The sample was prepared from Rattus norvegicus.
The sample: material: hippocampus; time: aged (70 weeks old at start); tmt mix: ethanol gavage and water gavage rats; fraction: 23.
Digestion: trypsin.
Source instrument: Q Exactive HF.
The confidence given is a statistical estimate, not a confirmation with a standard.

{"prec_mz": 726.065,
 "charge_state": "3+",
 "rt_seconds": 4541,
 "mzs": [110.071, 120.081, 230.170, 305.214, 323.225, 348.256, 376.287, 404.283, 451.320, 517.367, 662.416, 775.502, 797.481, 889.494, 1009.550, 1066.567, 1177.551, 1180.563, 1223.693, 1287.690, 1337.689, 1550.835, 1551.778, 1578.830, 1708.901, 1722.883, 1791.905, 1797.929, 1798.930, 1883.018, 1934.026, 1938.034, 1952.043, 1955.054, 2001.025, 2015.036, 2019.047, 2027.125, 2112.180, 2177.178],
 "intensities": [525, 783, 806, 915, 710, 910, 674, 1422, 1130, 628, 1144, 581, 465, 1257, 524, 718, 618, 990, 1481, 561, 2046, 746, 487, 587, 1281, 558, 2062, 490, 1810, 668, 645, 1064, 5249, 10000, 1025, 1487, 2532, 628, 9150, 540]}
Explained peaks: 451.320 (y1), 1287.690 (y8), 404.283 (b1), 517.367 (b2), 889.494 (b5), 1337.689 (b9), 1578.830 (b11), 662.416 (y3-CH4SO), 775.502 (y4-CH4SO), 1223.693 (y8-CH4SO), 1708.901 (y12-CH4SO), 376.287 (a1), 1550.835 (a11), 305.214 (tag ion)
Call: [+304.2071]-VLQEDTLPDLQM[+15.9949]K[+304.2071] with a sodium ion in place of a proton (+21.982 Da); the site is not settled
Confidence: 40%